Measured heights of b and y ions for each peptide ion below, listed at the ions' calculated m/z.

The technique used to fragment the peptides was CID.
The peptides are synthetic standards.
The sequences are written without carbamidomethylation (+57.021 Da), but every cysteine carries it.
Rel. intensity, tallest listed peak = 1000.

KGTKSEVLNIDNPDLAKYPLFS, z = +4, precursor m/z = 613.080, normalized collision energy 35
1299.690 [1] b12
1185.647 [3] b11
1172.631 [2] b21^2
1150.614 [1] y10
1132.594 [7] y20^2
1099.097 [11] b20^2
1070.620 [2] b10
1053.562 [5] y9
1042.555 [2] b19^2
1018.023 [12] y18^2
974.507 [5] y17^2
957.536 [4] b9
938.535 [58] y8
912.497 [78] b17^2
860.451 [4] y15^2
848.449 [271] b16^2
843.493 [15] b8
825.451 [204] y7
812.931 [165] b15^2
803.909 [15] y14^2
774.406 [18] y21^3
756.389 [687] b14^2
755.398 [62] y20^3
754.413 [128] y6
733.067 [1000] b20^3
730.409 [9] b7
721.716 [35] y19^3
698.875 [4] b13^2
695.372 [125] b19^3
690.346 [13] y12^2
663.021 [228] b18^3
650.349 [468] b12^2
632.832 [17] y11^2
631.341 [7] b6
626.318 [110] y5
608.667 [3] b17^3
593.327 [97] b11^2
575.811 [104] y10^2
565.969 [82] b16^3
542.290 [258] b15^3
535.814 [72] b10^2
527.284 [71] y9^2
504.595 [141] b14^3
502.298 [16] b5
479.272 [34] b9^2
469.771 [75] y8^2
466.253 [10] b13^3
463.255 [93] y4
433.902 [8] b12^3
422.250 [50] b8^2
415.266 [6] b4
413.229 [26] y7^2
395.887 [3] b11^3
365.708 [17] b7^2
319.850 [1] b9^3
316.174 [2] b6^2
287.171 [1] b3
281.836 [10] b8^3
253.118 [131] y2
211.118 [9] b6^3
186.124 [1] b2

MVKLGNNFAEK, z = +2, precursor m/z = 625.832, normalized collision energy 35
1119.616 [13] y10
1104.551 [68] b10
1020.547 [158] y9
975.508 [28] b9
904.471 [18] b8
892.452 [557] y8
779.368 [633] y7
757.403 [15] b7
722.347 [63] y6
643.360 [12] b6
608.304 [299] y5
560.311 [117] y10^2
552.779 [22] b10^2
529.317 [37] b5
510.777 [1000] y9^2
494.261 [32] y4
488.258 [15] b9^2
472.295 [290] b4
390.188 [5] y7^2
379.205 [3] b7^2
359.211 [61] b3
347.193 [22] y3
322.183 [2] b6^2
276.155 [20] y2
265.162 [1] b5^2
231.116 [26] b2

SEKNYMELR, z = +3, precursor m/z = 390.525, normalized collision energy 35
882.366 [4] b7
825.392 [7] y6
753.324 [22] b6
711.349 [3] y5
622.283 [168] b5
548.286 [140] y4
541.769 [58] y8^2
498.229 [13] b8^2
477.247 [340] y7^2
459.220 [35] b4
441.687 [106] b7^2
417.246 [1000] y3
413.200 [9] y6^2
377.165 [193] b6^2
356.178 [59] y5^2
345.177 [23] b3
311.645 [39] b5^2
288.203 [234] y2
274.647 [74] y4^2
230.114 [6] b4^2
217.082 [85] b2
209.126 [12] y3^2
175.119 [35] y1
173.092 [5] b3^2
144.605 [3] y2^2

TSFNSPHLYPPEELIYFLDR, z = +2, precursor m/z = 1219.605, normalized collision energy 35
1989.012 [3] y16
1901.980 [31] y15
1888.912 [14] b16
1804.927 [18] y14
1725.848 [22] b15
1667.868 [68] y13
1612.764 [8] b14
1554.784 [275] y12
1499.680 [11] b13
1391.721 [1000] y11
1370.638 [8] b12
1294.668 [47] y10
1241.595 [1] b11
1197.615 [16] y9
1169.081 [4] y19^2
1144.542 [10] b10
1125.565 [11] y18^2
1075.036 [1] b18^2
1068.572 [23] y8
1052.031 [10] y17^2
1047.489 [432] b9
1018.494 [1] b17^2
995.009 [8] y16^2
951.493 [62] y15^2
944.959 [1] b16^2
939.530 [23] y7
884.426 [105] b8
863.428 [9] b15^2
834.438 [1] y13^2
826.446 [12] y6
806.886 [2] b14^2
771.342 [25] b7
750.344 [1] b13^2
713.362 [28] y5
696.364 [10] y11^2
685.822 [1] b12^2
634.283 [3] b6
621.301 [1] b11^2
550.298 [12] y4
537.230 [3] b5
450.198 [1] b4
403.230 [3] y3

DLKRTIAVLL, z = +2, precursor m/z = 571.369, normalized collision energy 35
1026.703 [1] y9
1010.636 [73] b9
913.619 [33] y8
897.552 [611] b8
798.483 [224] b7
785.524 [59] y7
727.446 [209] b6
629.423 [5] y6
614.362 [43] b5
528.376 [8] y5
513.855 [463] y9^2
513.314 [126] b4
505.821 [1000] b9^2
457.313 [134] y8^2
449.279 [583] b8^2
415.292 [15] y4
399.745 [77] b7^2
393.266 [22] y7^2
364.227 [42] b6^2
357.213 [30] b3
344.254 [20] y3
307.685 [5] b5^2
245.186 [224] y2
229.118 [50] b2

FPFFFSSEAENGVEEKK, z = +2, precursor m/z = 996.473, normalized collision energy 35
1845.833 [56] b16
1747.817 [142] y15
1717.738 [186] b15
1600.749 [325] y14
1588.695 [99] b14
1459.653 [146] b13
1453.681 [659] y13
1360.584 [63] b12
1306.612 [1000] y12
1303.563 [78] b11
1219.580 [443] y11
1189.520 [190] b10
1132.548 [327] y10
1060.477 [98] b9
1003.505 [207] y9
989.440 [35] b8
932.468 [708] y8
923.420 [680] b16^2
922.939 [680] y16^2
874.412 [637] y15^2
860.398 [146] b7
803.426 [470] y7
800.878 [152] y14^2
773.366 [73] b6
727.344 [109] y13^2
689.383 [169] y6
686.334 [196] b5
653.810 [34] y12^2
632.361 [55] y5
610.294 [20] y11^2
539.265 [268] b4
533.293 [164] y4
502.256 [12] y9^2
404.250 [153] y3
392.197 [240] b3

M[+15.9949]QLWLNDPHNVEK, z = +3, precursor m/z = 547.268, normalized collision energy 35
1065.532 [11] y9
1014.471 [1] b8
952.448 [24] y8
917.419 [198] b7
838.405 [26] y7
802.392 [9] b6
747.346 [81] b12^2
746.881 [12] y12^2
723.378 [94] y6
688.349 [43] b5
682.852 [520] y11^2
682.824 [520] b11^2
633.290 [9] b10^2
626.326 [525] y5
626.309 [525] y10^2
576.269 [21] b9^2
575.265 [54] b4
533.270 [224] y9^2
489.267 [45] y4
476.728 [109] y8^2
419.706 [20] y7^2
389.185 [149] b3
375.224 [10] y3
362.193 [1000] y6^2
313.666 [29] y5^2
276.155 [95] y2
276.101 [95] b2
245.137 [2] y4^2

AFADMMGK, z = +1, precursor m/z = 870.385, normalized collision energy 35
799.348 [253] y7
724.279 [701] b7
667.258 [1000] b6
652.279 [710] y6
581.242 [452] y5
536.217 [782] b5
466.215 [889] y4
405.177 [153] b4
335.175 [654] y3
290.150 [77] b3

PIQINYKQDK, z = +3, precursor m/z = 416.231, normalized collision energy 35
1036.542 [1] y8
985.547 [1] b8
908.484 [53] y7
857.488 [17] b7
795.400 [70] y6
729.393 [27] b6
681.357 [51] y5
575.317 [1000] y9^2
566.330 [80] b5
550.790 [206] b9^2
518.775 [859] y8^2
493.277 [17] b8^2
454.745 [204] y7^2
452.287 [41] b4
398.203 [242] y6^2
390.198 [93] y3
341.182 [55] y5^2
339.203 [178] b3
262.140 [26] y2
259.650 [20] y4^2
211.144 [165] b2
195.603 [2] y3^2
147.113 [69] y1